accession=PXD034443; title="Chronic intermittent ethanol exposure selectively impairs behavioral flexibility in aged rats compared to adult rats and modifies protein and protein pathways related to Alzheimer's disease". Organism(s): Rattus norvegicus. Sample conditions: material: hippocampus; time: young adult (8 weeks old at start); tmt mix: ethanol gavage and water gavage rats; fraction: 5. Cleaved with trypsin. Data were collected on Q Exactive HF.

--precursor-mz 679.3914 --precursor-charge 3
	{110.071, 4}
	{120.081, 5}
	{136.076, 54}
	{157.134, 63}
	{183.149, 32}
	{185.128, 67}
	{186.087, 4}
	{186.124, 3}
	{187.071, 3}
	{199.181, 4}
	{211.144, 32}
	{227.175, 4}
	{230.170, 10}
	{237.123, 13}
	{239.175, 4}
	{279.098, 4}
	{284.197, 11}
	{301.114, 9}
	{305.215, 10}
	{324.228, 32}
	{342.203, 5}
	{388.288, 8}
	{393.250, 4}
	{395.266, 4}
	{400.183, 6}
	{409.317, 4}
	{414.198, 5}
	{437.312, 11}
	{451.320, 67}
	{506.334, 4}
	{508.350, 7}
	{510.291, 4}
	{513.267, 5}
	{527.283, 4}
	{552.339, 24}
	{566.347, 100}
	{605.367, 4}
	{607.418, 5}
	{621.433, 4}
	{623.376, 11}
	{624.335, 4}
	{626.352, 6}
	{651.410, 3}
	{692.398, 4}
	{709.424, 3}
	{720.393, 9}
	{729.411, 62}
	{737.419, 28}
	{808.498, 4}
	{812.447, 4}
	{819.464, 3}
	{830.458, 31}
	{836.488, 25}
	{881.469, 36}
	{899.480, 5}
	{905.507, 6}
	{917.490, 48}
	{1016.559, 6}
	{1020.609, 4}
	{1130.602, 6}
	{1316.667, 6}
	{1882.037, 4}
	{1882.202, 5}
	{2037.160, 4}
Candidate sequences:
  AIVPILLDANVSTYDK[TMTpro]	99%
Modified residues: a TMTpro tag on K16; Bonds covered: 11 of 15; Species: Rattus norvegicus
Fragment annotation: {"136.076": "imm(Y)", "157.134": "a2", "183.149": "internal-PI-CO", "185.128": "b2", "186.087": "internal-AN", "187.071": "internal-DA", "199.181": "internal-IL-CO", "211.144": "internal-PI", "227.175": "internal-IL", "279.098": "internal-YD", "284.197": "b3", "301.114": "internal-DAN", "305.215": "whole tag", "324.228": "internal-PIL", "342.203": "internal-LLD", "400.183": "internal-DANV", "414.198": "internal-LDAN", "437.312": "internal-PILL", "451.320": "y1", "552.339": "internal-PILLD", "566.347": "y2", "607.418": "b6", "623.376": "internal-PILLDA", "729.411": "y3", "812.447": "y4-H2O", "819.464": "y12-H2O++", "830.458": "y4", "899.480": "y5-H2O", "917.490": "y5", "1016.559": "y6", "1020.609": "b10", "1130.602": "y7", "1316.667": "y9"}